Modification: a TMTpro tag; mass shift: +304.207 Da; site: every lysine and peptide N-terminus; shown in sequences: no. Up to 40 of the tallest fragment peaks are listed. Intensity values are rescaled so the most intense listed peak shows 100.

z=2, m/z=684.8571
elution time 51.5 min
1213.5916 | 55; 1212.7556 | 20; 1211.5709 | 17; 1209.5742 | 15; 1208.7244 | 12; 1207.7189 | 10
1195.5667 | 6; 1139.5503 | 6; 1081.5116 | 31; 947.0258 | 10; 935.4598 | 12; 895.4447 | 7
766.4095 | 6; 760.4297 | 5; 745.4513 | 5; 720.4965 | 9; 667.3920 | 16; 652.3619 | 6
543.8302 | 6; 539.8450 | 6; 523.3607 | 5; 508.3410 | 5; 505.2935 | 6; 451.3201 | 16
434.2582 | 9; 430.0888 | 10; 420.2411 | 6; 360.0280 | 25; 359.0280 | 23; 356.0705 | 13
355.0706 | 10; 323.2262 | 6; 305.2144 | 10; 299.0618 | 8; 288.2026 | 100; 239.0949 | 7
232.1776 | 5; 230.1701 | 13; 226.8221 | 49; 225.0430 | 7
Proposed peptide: EAFNEADIR 99%
Molecular formula: C53[13C]7H94N14[15N]2O20
Calculated mass: 1367.7006 Da
Matched intensity: 32%
Bonds covered: 6 of 8
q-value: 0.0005
Precursor neutral mass: 1367.700 Da
Order not fixed by the main ion series: A6-D7, I8-R9
Peak identities: [(288.2026, "y2"), (305.2144, "intact tag"), (434.2582, "b1"), (505.2935, "b2"), (652.3619, "b3"), (766.4095, "b4"), (895.4447, "b5"), (935.4598, "y8"), (1081.5116, "b7")]

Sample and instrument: The enzyme used for digestion was trypsin. Instrument = Orbitrap Fusion Lumos.